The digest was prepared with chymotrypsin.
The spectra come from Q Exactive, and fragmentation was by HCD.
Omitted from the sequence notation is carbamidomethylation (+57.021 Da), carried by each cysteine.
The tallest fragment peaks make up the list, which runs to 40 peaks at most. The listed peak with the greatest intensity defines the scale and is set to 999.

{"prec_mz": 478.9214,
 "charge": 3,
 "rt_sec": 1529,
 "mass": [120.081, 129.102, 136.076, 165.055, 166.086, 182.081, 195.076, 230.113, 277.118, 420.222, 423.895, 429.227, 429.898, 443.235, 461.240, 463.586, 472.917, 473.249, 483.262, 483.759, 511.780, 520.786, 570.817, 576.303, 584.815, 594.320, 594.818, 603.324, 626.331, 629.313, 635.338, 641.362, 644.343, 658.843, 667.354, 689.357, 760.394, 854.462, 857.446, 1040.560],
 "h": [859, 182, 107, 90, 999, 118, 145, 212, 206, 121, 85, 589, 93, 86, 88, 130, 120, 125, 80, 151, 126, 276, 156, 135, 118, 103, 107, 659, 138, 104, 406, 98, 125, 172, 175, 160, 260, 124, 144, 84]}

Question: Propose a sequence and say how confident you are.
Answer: TQGRWPKKSAEF
Posterior probability: 99%
Other candidates: none found

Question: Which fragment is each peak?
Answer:
y1	166.086
F immonium	120.081
y10²⁺	603.324
b11²⁺	635.338
b2	230.113
y2-H2O	277.118
y11²⁺	667.354
y11-NH3²⁺	658.843
b10²⁺	570.817
b11-H2O²⁺	626.331
precursor-NH3³⁺	473.249
b7	854.462
precursor-H2O³⁺	472.917
y10-H2O²⁺ isotope	594.818
b5	629.313
y10-H2O²⁺	594.320
internal PKKSAE	641.362
b4	443.235

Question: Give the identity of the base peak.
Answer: m/z: 166.086 | Ion: y1 | Description: the last residue (F), charge 1+